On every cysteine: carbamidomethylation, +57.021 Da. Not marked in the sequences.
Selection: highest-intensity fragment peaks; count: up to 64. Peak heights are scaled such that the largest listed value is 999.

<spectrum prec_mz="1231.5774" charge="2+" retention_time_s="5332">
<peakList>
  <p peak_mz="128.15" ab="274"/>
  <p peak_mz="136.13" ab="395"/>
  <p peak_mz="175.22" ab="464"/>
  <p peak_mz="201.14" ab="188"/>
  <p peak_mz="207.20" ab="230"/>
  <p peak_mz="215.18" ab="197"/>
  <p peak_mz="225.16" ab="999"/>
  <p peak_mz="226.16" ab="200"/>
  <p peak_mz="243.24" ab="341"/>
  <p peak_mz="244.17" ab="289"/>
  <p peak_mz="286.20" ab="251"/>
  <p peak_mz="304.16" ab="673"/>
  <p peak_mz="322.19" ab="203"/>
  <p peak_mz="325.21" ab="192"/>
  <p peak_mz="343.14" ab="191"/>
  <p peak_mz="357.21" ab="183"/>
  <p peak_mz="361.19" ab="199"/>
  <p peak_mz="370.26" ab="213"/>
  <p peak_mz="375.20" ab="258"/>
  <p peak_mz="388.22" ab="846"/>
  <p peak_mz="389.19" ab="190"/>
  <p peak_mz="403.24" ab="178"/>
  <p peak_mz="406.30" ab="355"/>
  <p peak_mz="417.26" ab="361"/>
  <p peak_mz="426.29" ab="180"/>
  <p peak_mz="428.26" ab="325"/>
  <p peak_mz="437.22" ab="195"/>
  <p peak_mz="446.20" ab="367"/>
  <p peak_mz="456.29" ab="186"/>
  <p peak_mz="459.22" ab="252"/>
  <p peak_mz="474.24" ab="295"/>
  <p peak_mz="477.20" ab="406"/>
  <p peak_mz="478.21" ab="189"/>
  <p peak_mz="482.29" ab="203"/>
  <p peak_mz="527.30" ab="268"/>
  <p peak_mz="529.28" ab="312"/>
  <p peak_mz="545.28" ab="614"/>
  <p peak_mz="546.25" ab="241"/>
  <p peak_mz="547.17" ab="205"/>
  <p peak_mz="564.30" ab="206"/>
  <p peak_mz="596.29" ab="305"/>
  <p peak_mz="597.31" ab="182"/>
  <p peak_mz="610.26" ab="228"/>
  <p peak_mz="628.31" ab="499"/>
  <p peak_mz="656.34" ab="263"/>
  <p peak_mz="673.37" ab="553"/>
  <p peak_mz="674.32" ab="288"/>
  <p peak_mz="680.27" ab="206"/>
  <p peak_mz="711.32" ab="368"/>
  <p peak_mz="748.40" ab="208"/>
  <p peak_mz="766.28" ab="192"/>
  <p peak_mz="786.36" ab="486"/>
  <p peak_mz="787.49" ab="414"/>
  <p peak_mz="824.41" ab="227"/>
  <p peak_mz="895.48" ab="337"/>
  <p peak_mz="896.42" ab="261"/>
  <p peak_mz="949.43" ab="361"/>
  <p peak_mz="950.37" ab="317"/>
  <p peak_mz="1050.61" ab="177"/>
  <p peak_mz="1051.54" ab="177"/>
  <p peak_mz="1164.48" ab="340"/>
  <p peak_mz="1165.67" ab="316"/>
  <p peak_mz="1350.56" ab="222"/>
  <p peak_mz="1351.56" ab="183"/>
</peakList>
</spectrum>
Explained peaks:
ion	m/z
a1+	128.15
Imm-Y	136.13
y1+	175.22
a2+	215.18
b2-H2O+	225.16
b2+	243.24
y2-H2O+	286.20
y2+	304.16
b3-H2O+	388.22
b3-H2O+ M+1	389.19
b3+	406.30
y3+	417.26
b4-H2O+	459.22
b4+	477.20
y4-H2O+	527.30
y4+	545.28
b5+	564.30
y5-NH3+	656.34
y5+	673.37
y5+ M+1	674.32
y11++	711.32
b7-H2O+	748.40
b7+	766.28
y6+	786.36
y7+	949.43
y8+	1050.61
y9+	1164.48
y9+ M+1	1165.67
y10+	1350.56
y10+ M+1	1351.56
Rank 1: (+42.01)-LSYASDSSTSAWNTYLQQIER
ID confidence: 0.90
Precursor error: +0.2 ppm
Intensity explained: 57%
Backbone bonds with an ion: 16 of 20
Neutral mass: 2461.140 Da

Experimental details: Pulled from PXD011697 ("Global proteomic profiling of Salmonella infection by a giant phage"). The sample analysed here came from Salmonella phage SPN3US. Conditions of this sample: material: cells; medium: M9CA medium with glucose. The protease here was trypsin. Instrument of acquisition: Orbitrap Fusion Lumos. Fragments were measured at unit resolution, so match them within 0.5 m/z.